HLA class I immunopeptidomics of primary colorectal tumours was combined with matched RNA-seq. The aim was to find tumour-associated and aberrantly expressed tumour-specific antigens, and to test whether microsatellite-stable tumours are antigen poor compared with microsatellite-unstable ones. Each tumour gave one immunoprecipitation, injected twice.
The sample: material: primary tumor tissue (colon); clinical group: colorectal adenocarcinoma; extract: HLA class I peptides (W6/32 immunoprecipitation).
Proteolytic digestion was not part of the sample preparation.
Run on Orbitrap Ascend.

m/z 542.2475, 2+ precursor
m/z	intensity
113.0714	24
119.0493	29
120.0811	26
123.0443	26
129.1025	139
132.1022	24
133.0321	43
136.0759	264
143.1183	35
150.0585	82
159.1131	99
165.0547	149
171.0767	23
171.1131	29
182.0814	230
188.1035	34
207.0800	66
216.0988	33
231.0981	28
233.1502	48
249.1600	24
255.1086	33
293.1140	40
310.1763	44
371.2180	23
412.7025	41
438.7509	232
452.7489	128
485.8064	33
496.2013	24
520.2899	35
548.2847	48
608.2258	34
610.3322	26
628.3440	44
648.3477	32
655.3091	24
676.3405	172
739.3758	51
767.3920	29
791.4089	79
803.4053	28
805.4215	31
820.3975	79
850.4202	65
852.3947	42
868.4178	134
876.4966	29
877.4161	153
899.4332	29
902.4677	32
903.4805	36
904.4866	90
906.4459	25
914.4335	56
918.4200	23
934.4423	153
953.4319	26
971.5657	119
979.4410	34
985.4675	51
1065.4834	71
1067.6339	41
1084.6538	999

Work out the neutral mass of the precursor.
1082.480 Da, the result of (m/z minus 1.00728) times 2.

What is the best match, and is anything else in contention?
DRYLQSGGGM (99%)

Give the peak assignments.
immonium Y (136.0759) | y1 (150.0585) | y2 (207.0800) | b2-NH3 (255.1086) | a4 (520.2899) | b4 (548.2847) | a5 (648.3477) | b5 (676.3405) | b7 (820.3975) | b8 (877.4161) | a9 (906.4459) | b9 (934.4423)

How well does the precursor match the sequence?
Since the calculated m/z is 542.2480, the error works out to -1.0 ppm.

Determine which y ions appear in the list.
y1 and y2.

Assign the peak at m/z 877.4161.
The peak at m/z 877.4161 belongs to b8, i.e. the first 8 residues (DRYLQSGG), charge 1+.

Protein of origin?
Disintegrin and metalloproteinase domain-containing protein 19 (ADAM19, Q9H013), residues 393 to 402.